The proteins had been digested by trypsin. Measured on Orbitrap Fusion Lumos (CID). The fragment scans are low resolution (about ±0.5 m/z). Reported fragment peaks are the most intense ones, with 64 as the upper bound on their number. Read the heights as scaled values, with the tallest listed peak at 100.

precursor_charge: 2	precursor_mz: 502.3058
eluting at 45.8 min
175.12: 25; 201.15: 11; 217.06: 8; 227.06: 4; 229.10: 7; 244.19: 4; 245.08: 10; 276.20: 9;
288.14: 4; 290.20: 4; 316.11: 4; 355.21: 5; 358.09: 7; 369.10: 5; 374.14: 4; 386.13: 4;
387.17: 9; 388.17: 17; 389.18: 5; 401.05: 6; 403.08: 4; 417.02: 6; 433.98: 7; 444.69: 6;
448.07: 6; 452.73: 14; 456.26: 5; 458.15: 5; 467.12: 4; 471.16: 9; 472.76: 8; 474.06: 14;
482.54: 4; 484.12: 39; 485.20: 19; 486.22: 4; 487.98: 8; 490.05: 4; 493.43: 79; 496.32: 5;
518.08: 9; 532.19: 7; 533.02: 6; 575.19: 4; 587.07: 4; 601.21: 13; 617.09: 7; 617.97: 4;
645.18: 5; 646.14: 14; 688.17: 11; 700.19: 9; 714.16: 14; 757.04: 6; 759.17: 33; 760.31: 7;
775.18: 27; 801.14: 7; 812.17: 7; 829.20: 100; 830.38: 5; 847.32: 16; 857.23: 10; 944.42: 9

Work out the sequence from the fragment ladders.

A precursor at m/z 502.3058 with charge 2+ means a neutral mass of 1002.597 Da.

y ions read from the C-terminal end; the starting point is water plus a proton (19.018):
y1 175.12: +156.10 = R
y ion 403.08: +227.96 = a stretch that the mass alone does not identify
y ion 587.07: +183.99 = a gap that may be A + L/I, or P + S (this step gives no order)
y ion 700.19: +113.12 = L/I
y ion 847.32: +147.13 = F
Last y ion to MH+: 156.28 = R

b ions: N-terminus first, starting mass one proton (1.007):
b ion 417.02: +416.01 = a stretch that the mass alone does not identify
b ion 487.98: +70.96 = A
b ion 601.21: +113.23 = L/I
b ion 714.16: +112.95 = L/I
b ion 829.20: +115.04 = D
How far from the last b ion to MH+ minus water? 156.39 = R

The peptide matched here is RFLALLDR; its mass is calculated as 1002.597 Da. The masses do not tell L from I, so that choice is not read from the ladders.

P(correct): 0.99
Ion assignments: 175.12 = y1, 403.08 = y3, 417.02 = b3, 471.16 = b4-17, 487.98 = b4, 493.43 = p-18(2+), 587.07 = y5, 601.21 = b5, 700.19 = y6, 714.16 = b6, 812.17 = b7-17, 829.20 = b7, 847.32 = y7